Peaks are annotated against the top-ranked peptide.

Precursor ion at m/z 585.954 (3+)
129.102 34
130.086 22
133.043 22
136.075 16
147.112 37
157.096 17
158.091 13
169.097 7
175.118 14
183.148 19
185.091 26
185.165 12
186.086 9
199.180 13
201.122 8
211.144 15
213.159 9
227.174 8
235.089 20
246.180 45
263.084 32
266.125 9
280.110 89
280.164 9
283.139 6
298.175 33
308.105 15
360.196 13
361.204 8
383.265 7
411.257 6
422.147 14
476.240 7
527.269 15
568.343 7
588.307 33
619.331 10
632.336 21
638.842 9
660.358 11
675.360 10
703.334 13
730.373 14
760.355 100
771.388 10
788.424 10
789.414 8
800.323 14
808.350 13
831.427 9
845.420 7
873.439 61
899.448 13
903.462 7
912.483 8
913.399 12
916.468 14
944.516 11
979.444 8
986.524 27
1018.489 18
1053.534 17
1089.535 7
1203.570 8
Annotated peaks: y1 +K at 147.112; y2 +V at 246.180; y3 +D at 361.204; y4 +D at 476.240; y6 +AL at 660.358; y7 +Q at 788.424; y8 +Q at 916.468; y9 +H at 1053.534; y9²⁺ at 527.269; y11²⁺ +PL at 632.336; b2 +C(+57.02)F at 308.105; b3 +N at 422.147; y1-H2O at 129.102; y1-NH3 at 130.086; y7-NH3 at 771.388; y8-NH3 at 899.448; y14-H2O²⁺ at 789.414; a1 at 133.043; a2 at 280.110; int NAP at 283.139
Possible identities: {"C(+57.02)FNAPLHQQALDDVK": "firm"}
PTMs: carbamidomethylation on C1; Explained intensity: 37%; Backbone bonds with an ion: 11 of 14; Protein's organism: Mytilus edulis; Neutral mass: 1754.840 Da
Probably mixed in: SPLLGDVEGQR, charge 2, m/z 585.81; its peaks: y1 at 175.118; b2 at 185.091; b3 at 298.175; y3 at 360.196; b4 at 411.257; y5 at 588.307; y6 at 703.334; y7 at 760.355; y8 at 873.439; y9 at 986.524

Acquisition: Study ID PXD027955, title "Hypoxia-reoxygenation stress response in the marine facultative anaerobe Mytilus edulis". The sample comes from Mytilus edulis. Experimental condition: material: digestive gland mitochondria; extract: phosphoprotein enrichment; treatment: hypoxia-reoxygenation (10 min anoxia, 15 min reoxygenation). Digestion was done with trypsin. The instrument used was Q Exactive.